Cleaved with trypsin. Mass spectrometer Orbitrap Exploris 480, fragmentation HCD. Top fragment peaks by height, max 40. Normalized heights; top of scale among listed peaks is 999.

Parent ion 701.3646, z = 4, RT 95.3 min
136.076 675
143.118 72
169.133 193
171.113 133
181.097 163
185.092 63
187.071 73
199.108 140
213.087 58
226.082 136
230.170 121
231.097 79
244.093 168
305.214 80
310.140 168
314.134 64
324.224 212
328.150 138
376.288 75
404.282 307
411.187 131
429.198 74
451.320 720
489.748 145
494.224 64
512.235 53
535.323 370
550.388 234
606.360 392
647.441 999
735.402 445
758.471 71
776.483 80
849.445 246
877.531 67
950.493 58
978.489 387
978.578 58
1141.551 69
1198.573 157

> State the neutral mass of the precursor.
Neutral mass: 2801.429 Da; formula: (m/z − 1.00728) × 4.

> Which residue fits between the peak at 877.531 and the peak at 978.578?
Gap 101.047: threonine (T), residue mass 101.048.

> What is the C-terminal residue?
That is lysine (K).

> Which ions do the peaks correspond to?
451.320 -> y1, 550.388 -> y2, 647.441 -> y3, 324.224 -> y3^2+, 776.483 -> y4, 877.531 -> y5, 978.578 -> y6, 404.282 -> b1, 535.323 -> b2, 606.360 -> b3, 735.402 -> b4, 849.445 -> b5, 978.489 -> b6, 1141.551 -> b7, 1198.573 -> b8, 758.471 -> y4-H2O, 376.288 -> a1, 950.493 -> a6, 143.118 -> internal GI-CO, 171.113 -> internal GI, 181.097 -> internal PT-H2O, 187.071 -> internal GE, 199.108 -> internal PT, 213.087 -> internal TE-H2O, 226.082 -> internal EN-H2O, 231.097 -> internal TE, 244.093 -> internal EN, 310.140 -> internal EPT-H2O, 328.150 -> internal EPT, 429.198 -> internal PTET, 136.076 -> imm(Y), 305.214 -> tag ion

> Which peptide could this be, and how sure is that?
{"(+304.21)-VMAENEYGIGEPTETTEPVK(+304.21)": "99%"}

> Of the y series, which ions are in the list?
y1, y2, y3, y4, y5 and y6.

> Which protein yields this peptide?
Titin (TTN, Q8WZ42), residues 21868 to 21887.